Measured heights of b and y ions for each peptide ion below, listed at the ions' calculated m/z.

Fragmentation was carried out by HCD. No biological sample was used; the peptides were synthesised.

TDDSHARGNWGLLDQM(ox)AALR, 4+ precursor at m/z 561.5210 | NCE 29
175.119	15.0 y1
217.082	7.0 b2
288.203	17.0 y2
289.160	5.0 y5²⁺
332.109	2.0 b3
353.189	5.0 y6²⁺
359.240	45.0 y3
399.839	1.0 b11³⁺
410.703	2.0 y7²⁺
430.277	97.0 y4
467.245	4.0 y8²⁺
477.705	6.0 b9²⁺
513.571	7.0 b14³⁺
556.200	2.0 b5
570.745	9.0 b10²⁺
577.313	35.0 y5
599.255	92.0 b11²⁺
605.269	11.0 b16³⁺
627.237	3.0 b6
655.797	100.0 b12²⁺
702.359	3.0 y12²⁺
705.371	9.0 y6
712.339	32.0 b13²⁺
769.853	59.0 b14²⁺
820.398	12.0 y7
833.882	23.0 b15²⁺
907.400	4.0 b16²⁺
954.402	4.0 b9
1140.482	3.0 b10
1197.503	5.0 b11
1310.587	3.0 b12

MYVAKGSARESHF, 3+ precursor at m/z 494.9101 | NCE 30
166.086	17.0 y1
295.111	47.0 b2
303.145	6.0 y2
390.177	3.0 y3
394.180	11.0 b3
445.709	15.0 y8²⁺
509.757	44.0 y9²⁺
545.275	87.0 y10²⁺
547.277	1.0 b10²⁺
590.793	2.0 b11²⁺
594.810	100.0 y11²⁺
650.333	2.0 b6
659.322	11.0 b12²⁺
676.341	61.0 y12²⁺
746.358	2.0 y6
833.390	4.0 y7
890.411	29.0 y8
1018.506	4.0 y9
1089.544	5.0 y10

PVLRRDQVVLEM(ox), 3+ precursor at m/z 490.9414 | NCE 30
166.053	39.0 y1
197.128	1.0 b2
295.096	2.0 y2
369.224	9.0 b6²⁺
408.180	1.0 y3
433.254	4.0 b7²⁺
482.788	10.0 b8²⁺
532.322	46.0 b9²⁺
588.864	69.0 b10²⁺
653.385	100.0 b11²⁺
737.442	2.0 b6

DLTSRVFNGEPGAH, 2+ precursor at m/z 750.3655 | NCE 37
156.077	100.0 y1
227.114	15.0 y2
229.118	4.0 b2
284.135	7.0 y3
330.166	2.0 b3
381.188	41.0 y4
573.299	4.0 b5
672.367	1.0 b6
819.436	2.0 b7
933.479	3.0 b8
990.500	6.0 b9
1119.543	27.0 b10
1273.617	5.0 b12
1344.654	5.0 b13

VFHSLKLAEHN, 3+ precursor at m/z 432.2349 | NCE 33
133.061	42.5 y1
247.144	11.5 b2
270.120	100.0 y2
292.145	6.9 y5²⁺
356.193	9.2 y6²⁺
384.203	32.2 b3
399.162	26.4 y3
412.735	2.3 y7²⁺
413.253	2.3 b7²⁺
456.251	18.4 y8²⁺
470.199	73.6 y4
471.235	14.9 b4
524.780	68.9 y9²⁺
581.822	1.1 b10²⁺
583.283	43.7 y5
598.315	25.3 y10²⁺
711.378	13.8 y6
824.462	12.6 y7
911.495	29.9 y8

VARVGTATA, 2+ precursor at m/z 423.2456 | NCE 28
171.113	7.0 b2
191.103	92.0 y2
262.140	4.0 y3
327.214	11.0 b3
328.198	9.0 b7²⁺
378.722	18.0 b8²⁺
426.282	5.0 b4
483.304	5.0 b5
519.277	2.0 y6
584.352	22.0 b6
655.389	100.0 b7
675.378	8.0 y7
746.416	8.0 y8
756.436	19.0 b8

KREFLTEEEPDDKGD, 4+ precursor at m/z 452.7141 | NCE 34
134.045	36.0 y1
191.066	3.0 y2
281.161	3.0 b4²⁺
285.203	3.0 b2
319.161	21.0 y3
323.638	100.0 y6²⁺
337.703	4.0 b5²⁺
388.227	16.0 b6²⁺
414.246	5.0 b3
434.188	32.0 y4
452.748	45.0 b7²⁺
517.269	32.0 b8²⁺
549.215	41.0 y5
561.314	7.0 b4
581.791	7.0 b9²⁺
646.268	47.0 y6
674.398	15.0 b5
775.446	8.0 b6
904.489	10.0 b7
1033.531	4.0 b8

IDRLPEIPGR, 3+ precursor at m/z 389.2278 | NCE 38
165.100	15.0 y3²⁺
175.119	44.0 y1
229.118	2.0 b2
232.140	21.0 y2
249.655	2.0 b4²⁺
298.182	3.0 b5²⁺
329.193	100.0 y3
334.690	2.0 y6²⁺
385.219	34.0 b3
442.277	12.0 y4
469.283	8.0 y8²⁺
496.282	8.0 b9²⁺
498.303	19.0 b4
526.796	8.0 y9²⁺
571.320	4.0 y5
595.356	2.0 b5
668.373	8.0 y6
724.399	40.0 b6
781.457	3.0 y7

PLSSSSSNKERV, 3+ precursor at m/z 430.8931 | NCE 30
211.144	16.0 b2
274.187	4.0 y2
403.230	17.0 y3
410.220	8.0 y7²⁺
453.736	19.0 y8²⁺
497.252	22.0 y9²⁺
531.325	10.0 y4
540.768	100.0 y10²⁺
597.310	48.0 y11²⁺
645.368	12.0 y5
732.400	14.0 y6
819.432	11.0 y7
906.464	13.0 y8
993.496	10.0 y9
1080.528	6.0 y10

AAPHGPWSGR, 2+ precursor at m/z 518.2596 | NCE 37
143.081	3.0 b2
175.119	7.0 y1
232.140	2.0 y2
240.134	1.0 b3
319.172	3.0 y3
377.193	3.0 b4
398.696	55.0 y7²⁺
434.215	2.0 b5
447.222	16.0 y8²⁺
482.741	2.0 y9²⁺
505.252	3.0 y4
602.305	36.0 y5
659.326	100.0 y6
796.385	24.0 y7
893.438	12.0 y8

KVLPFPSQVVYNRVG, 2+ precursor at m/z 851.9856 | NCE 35
228.171	8.0 b2
331.209	4.0 y3
341.255	32.0 b3
445.252	7.0 y4
511.275	7.0 y9²⁺
559.801	23.0 y10²⁺
585.376	5.0 b5
608.315	21.0 y5
633.336	8.0 y11²⁺
681.862	5.0 y12²⁺
707.383	24.0 y6
738.404	9.0 y13²⁺
806.452	15.0 y7
934.510	9.0 y8
1021.543	22.0 y9
1118.595	100.0 y10
1265.664	18.0 y11
1362.716	94.0 y12
1475.801	8.0 y13

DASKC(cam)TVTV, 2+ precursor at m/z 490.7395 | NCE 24
118.086	19.0 y1
187.071	12.0 b2
219.134	100.0 y2
274.103	1.0 b3
318.202	2.0 y3
332.142	2.0 b6²⁺
381.676	6.0 b7²⁺
397.707	2.0 y7²⁺
402.198	2.0 b4
432.200	42.0 b8²⁺
562.229	2.0 b5
663.277	13.0 b6
707.376	5.0 y6
762.345	78.0 b7
794.408	19.0 y7
863.393	25.0 b8